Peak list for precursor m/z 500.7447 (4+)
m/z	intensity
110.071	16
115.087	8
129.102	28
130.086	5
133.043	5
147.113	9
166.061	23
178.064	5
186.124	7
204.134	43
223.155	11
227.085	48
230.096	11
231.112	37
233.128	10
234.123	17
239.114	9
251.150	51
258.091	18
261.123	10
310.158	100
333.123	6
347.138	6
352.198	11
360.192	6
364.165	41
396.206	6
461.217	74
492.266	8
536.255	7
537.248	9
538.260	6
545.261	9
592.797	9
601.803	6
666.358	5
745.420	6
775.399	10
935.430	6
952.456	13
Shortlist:
  IHTGEKPYVC(cam)K(bio)PC(cam)GK | probable
Modifications: carbamidomethylation on C10, biotinylation on K11 and carbamidomethylation on C13
Chemical formula: C87H138N24O24S3
Calculated monoisotopic mass: 1998.9478 Da
Protein match: MKIAA3006 protein (Zfp871, Q80T67)
Location: 300-314
Taxon: Mus musculus
Precursor neutral mass: 1998.950 Da
What each peak is: imm(H) 110.071 | y1-H2O+ 129.102 | y1-NH3+ 130.086 | imm(C(cam)) 133.043 | y1+ 147.113 | y2-H2O+ 186.124 | y2+ 204.134 | a2+ 223.155 | internal-PC(cam)-CO 230.096 | y4++ 231.112 | internal-PY-CO 233.128 | internal-HT 239.114 | b2+ 251.150 | internal-PC(cam) 258.091 | internal-PY 261.123 | y3-NH3+ 347.138 | b3+ 352.198 | internal-PYV 360.192 | y3+ 364.165 | y4+ 461.217 | b5+ 538.260 | b6+ 666.358 | y14-NH3++ 935.430

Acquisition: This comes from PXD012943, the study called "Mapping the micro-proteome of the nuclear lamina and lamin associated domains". Sample: Mus musculus. Proteins were digested with trypsin. Instrument: LTQ Orbitrap (fragmentation by HCD).